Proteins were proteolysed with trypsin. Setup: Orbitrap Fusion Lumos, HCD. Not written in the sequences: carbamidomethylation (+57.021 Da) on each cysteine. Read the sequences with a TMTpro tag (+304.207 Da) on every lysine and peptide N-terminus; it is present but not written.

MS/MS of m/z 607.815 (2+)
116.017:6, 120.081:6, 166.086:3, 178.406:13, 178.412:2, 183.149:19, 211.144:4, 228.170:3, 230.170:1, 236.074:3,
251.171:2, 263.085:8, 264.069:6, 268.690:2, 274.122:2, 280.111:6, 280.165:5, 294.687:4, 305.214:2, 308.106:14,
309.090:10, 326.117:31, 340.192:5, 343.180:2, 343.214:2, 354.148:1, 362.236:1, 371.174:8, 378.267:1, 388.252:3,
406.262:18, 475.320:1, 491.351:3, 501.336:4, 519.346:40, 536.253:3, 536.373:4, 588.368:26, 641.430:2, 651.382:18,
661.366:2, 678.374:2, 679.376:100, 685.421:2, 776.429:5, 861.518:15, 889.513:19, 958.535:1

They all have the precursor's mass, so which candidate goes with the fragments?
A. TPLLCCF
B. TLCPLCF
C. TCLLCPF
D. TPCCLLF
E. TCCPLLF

B
Matched b and y ions by option: 4 for A, 8 for B, 4 for C, 2 for D and 2 for E.

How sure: 99%
Fragment assignments:
120.08: F immonium
166.09: y1
183.15: internal PL-28
211.14: internal PL
274.12: internal LC
305.21: whole tag
308.11: y2-18
326.12: y2
371.17: internal LCP
378.27: a1
406.26: b1
491.35: a2
501.34: b2-18
519.35: b2
536.25: y4
651.38: a3
661.37: b3-18
679.38: b3
776.43: b4
861.52: a5
889.51: b5